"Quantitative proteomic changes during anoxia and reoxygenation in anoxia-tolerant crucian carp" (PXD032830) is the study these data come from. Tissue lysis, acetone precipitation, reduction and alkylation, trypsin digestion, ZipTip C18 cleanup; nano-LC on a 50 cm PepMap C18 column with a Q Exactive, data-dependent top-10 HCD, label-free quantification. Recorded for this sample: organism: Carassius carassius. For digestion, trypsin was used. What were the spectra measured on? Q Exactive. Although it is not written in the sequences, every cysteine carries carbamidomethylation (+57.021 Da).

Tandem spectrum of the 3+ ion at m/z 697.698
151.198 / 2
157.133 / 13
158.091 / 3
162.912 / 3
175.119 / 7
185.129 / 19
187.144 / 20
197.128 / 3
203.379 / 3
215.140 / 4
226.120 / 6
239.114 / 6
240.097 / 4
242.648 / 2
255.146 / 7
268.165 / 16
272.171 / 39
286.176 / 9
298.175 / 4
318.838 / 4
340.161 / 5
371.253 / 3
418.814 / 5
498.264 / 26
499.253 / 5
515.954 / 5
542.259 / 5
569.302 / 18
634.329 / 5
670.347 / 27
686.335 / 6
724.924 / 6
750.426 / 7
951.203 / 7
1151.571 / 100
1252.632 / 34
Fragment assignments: 175.119 = y1, 272.171 = y2, 498.264 = y4, 569.302 = y5, 670.347 = y6, 1151.571 = y10, 1252.632 = y11, 185.129 = b2, 286.176 = b3, 158.091 = y1-NH3, 255.146 = y2-NH3, 686.335 = y12-H2O++, 268.165 = b3-H2O, 157.133 = a2, 187.144 = internal TI-CO, 197.128 = internal TI-H2O, 215.140 = internal TI, 226.120 = internal PQ, 239.114 = internal TH, 340.161 = internal TTH
Best candidate: IATITTTHTPQQQTAPEPR
Conf.: confident
Mods: none
Formula: C89H147N27O31
Explained intensity: 84%
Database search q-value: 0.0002